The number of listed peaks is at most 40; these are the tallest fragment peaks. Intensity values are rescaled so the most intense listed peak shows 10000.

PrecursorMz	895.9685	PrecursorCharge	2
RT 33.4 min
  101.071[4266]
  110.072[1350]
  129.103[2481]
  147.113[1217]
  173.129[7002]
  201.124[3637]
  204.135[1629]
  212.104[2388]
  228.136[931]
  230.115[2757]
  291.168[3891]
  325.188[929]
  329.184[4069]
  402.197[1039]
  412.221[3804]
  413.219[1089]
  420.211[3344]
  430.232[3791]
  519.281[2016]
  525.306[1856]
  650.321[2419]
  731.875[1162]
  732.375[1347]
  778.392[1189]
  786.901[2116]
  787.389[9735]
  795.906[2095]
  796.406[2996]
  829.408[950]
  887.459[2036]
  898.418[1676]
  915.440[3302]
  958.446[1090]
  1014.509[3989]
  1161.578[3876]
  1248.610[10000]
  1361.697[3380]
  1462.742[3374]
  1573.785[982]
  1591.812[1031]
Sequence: TVQTLSFVQHMVESGK
Conf.: 0.99
Modifications: none | Formula: C78H127N21O25S | Error: +10.7 ppm | Bond coverage: 13 of 15 | Protein's organism: Nitratidesulfovibrio vulgaris | Neutral mass: 1789.922 Da | Order not fixed by the main ion series: T1-V2, Q9-H10
Peak labels: 147.113 -> y1, 204.135 -> y2, 291.168 -> y3, 420.211 -> y4, 519.281 -> y5, 650.321 -> y6, 915.440 -> y8, 1014.509 -> y9, 1161.578 -> y10, 1248.610 -> y11, 1361.697 -> y12, 1462.742 -> y13, 731.875 -> y13++, 795.906 -> y14++, 201.124 -> b2, 329.184 -> b3, 430.232 -> b4, 129.103 -> y1-H2O, 402.197 -> y4-H2O, 898.418 -> y8-NH3, 1573.785 -> y14-NH3, 786.901 -> y14-H2O++, 412.221 -> b4-H2O, 525.306 -> b5-H2O, 173.129 -> a2, 212.104 -> int QT-H2O, 228.136 -> int VQ, 230.115 -> int QT, 101.071 -> imm. Q, 110.072 -> imm. H, 732.375 -> y13++ isotope, 796.406 -> y14++ isotope

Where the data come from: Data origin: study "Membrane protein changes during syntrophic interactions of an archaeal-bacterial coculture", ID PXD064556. The study covers Nitratidesulfovibrio vulgaris str. Hildenborough and Methanococcus maripaludis S2. Proteolysis: trypsin. Instrument: Orbitrap Exploris 480 (fragmentation by HCD).